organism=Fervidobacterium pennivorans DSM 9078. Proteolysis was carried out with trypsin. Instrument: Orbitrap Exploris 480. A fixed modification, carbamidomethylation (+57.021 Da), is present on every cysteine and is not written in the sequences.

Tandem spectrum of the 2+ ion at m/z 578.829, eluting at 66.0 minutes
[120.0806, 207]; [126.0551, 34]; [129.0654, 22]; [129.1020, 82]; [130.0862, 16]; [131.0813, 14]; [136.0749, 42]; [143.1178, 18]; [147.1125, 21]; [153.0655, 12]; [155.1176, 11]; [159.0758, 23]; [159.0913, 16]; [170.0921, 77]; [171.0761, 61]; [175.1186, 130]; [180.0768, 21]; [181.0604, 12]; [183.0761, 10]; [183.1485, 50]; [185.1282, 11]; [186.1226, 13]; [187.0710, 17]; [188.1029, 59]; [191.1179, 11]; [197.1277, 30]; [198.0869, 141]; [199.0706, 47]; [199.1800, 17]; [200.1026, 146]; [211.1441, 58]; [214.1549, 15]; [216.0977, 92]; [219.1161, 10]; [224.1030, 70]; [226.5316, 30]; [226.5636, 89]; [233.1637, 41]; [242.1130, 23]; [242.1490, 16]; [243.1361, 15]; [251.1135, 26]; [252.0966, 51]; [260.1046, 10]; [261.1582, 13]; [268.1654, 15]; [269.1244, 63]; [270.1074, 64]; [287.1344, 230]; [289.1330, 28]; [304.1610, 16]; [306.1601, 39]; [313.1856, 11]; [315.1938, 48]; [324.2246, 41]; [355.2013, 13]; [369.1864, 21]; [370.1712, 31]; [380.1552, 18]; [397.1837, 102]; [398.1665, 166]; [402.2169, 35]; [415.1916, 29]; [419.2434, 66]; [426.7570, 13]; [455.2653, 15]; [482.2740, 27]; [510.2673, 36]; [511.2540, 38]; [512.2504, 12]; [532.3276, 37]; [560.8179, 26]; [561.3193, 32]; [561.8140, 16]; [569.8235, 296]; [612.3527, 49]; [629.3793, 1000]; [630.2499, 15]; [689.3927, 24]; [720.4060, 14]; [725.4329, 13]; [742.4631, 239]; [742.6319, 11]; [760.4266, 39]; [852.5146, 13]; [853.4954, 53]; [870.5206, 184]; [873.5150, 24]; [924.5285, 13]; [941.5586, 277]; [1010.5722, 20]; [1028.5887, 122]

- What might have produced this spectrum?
  QSAQLPILMR, probability 99%

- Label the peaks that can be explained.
  131.0813 = SA-CO internal, 159.0758 = SA internal, 175.1186 = y1, 183.1485 = LP-CO internal, 188.1029 = a2, 198.0869 = b2-H2O, 199.0706 = b2-NH3, 200.1026 = AQ internal, 211.1441 = LP internal, 214.1549 = QL-CO internal, 216.0977 = b2, 242.1490 = QL internal, 269.1244 = b3-H2O, 270.1074 = b3-NH3, 287.1344 = b3, 289.1330 = y2-NH3, 306.1601 = y2, 313.1856 = AQL internal, 315.1938 = y5++, 397.1837 = b4-H2O, 398.1665 = b4-NH3, 402.2169 = y3-NH3, 415.1916 = b4, 419.2434 = y3, 455.2653 = PILM internal, 510.2673 = b5-H2O, 511.2540 = b5-NH3, 532.3276 = y4, 569.8235 = prec-H2O++, 612.3527 = y5-NH3, 629.3793 = y5, 720.4060 = b7-H2O, 725.4329 = y6-NH3, 742.4631 = y6, 853.4954 = y7-NH3, 870.5206 = y7, 924.5285 = y8-NH3, 941.5586 = y8, 1010.5722 = y9-H2O, 1028.5887 = y9

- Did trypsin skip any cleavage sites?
  No missed sites.

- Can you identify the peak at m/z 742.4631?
  Assignment for m/z 742.4631: y6, i.e. the last 6 residues (LPILMR), charge 1+.

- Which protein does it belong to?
  ABC-type uncharacterized transport system, permease component (Ferpe_0006, H9U9H6), residues 179 to 188.

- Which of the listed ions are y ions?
  y1, y2, y3, y4, y5, y6, y7, y8 and y9.